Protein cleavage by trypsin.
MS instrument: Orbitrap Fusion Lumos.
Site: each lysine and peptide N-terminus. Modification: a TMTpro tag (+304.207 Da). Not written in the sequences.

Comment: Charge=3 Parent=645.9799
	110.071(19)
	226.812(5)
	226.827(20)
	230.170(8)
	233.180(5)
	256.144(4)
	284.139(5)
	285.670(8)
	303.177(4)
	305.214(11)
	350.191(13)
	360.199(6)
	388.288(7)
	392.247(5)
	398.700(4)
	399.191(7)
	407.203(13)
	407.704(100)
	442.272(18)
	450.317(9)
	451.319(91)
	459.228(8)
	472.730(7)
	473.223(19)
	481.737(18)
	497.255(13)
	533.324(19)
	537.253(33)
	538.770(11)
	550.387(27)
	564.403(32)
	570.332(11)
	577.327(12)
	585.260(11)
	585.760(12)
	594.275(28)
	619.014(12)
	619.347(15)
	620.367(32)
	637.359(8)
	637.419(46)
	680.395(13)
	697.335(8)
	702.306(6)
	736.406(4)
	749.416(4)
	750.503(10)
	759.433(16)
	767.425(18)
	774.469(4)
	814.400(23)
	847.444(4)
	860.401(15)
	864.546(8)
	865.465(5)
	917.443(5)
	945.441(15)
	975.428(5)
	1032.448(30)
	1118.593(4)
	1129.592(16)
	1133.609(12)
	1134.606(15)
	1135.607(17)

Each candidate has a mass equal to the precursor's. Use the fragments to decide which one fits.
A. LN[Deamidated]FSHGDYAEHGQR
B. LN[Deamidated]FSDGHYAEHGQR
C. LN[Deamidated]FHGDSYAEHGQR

Answer: A, LN[Deamidated]FSHGDYAEHGQR. Tally of matched b and y ions: 13 for A, 11 for B and 9 for C.

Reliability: 98%
Fragment annotation:
imm H	110.071
y2	303.177
intact tag	305.214
y3	360.199
y4	497.255
b2	533.324
b7++	538.770
y10++	585.260
y10++ isotope	585.760
b3	680.395
y6	697.335
y12++	702.306
b4-H2O	749.416
b4	767.425
y7	860.401
y8	975.428
y9	1032.448